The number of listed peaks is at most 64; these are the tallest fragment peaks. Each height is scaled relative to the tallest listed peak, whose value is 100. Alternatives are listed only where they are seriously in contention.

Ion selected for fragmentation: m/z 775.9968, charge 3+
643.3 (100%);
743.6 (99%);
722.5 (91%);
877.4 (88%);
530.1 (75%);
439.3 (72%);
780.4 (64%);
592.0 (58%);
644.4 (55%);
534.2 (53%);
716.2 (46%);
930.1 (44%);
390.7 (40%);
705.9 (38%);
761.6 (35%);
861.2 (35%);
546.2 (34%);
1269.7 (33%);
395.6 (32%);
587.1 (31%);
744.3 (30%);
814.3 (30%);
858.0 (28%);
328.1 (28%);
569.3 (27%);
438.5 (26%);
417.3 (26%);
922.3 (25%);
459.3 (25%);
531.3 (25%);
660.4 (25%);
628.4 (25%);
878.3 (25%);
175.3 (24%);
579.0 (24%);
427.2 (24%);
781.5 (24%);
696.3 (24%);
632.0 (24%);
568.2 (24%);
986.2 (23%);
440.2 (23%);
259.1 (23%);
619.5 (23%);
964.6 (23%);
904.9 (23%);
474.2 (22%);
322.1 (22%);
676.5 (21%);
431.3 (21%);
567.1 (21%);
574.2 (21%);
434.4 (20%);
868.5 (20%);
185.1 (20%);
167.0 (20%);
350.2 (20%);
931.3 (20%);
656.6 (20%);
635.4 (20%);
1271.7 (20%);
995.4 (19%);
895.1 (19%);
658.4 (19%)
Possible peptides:
#1 QM[Oxidation]EKDET[Phospho]VSDCSPHIANIGR (confidence 55%)
#2 QM[Oxidation]EKDETVS[Phospho]DCSPHIANIGR (confidence 30%)
#3 QM[Oxidation]EKDETVSDCS[Phospho]PHIANIGR (confidence 10%)
Source protein: F-actin-capping protein subunit beta (Capzb, Q5XI32)
Residues: 196-215
Protein's organism: Rattus norvegicus
Fragment assignments under the best match: 643.3: y6; 743.6: prec-H3PO4³⁺; 877.4: y8; 530.1: y5; 439.3: y8²⁺; 780.4: y7; 592.0: y11²⁺; 644.4: y6 isotope; 534.2: y10²⁺; 716.2: b12-H2O²⁺; 390.7: y7²⁺; 459.3: y4; 878.3: y8 isotope; 781.5: y7 isotope; 964.6: y9; 322.1: y6²⁺; 635.4: y12²⁺

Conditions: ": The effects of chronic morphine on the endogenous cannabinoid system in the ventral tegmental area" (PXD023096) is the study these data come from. Taxonomy: Rattus norvegicus. Conditions of this sample: strain: Sprague Dawley; material: ventral tegmental area tissue; extract: RIPA lysate, SDS-PAGE in-gel trypsin digest. MS used: Orbitrap Fusion Lumos. Fragment tolerance: 0.5 m/z.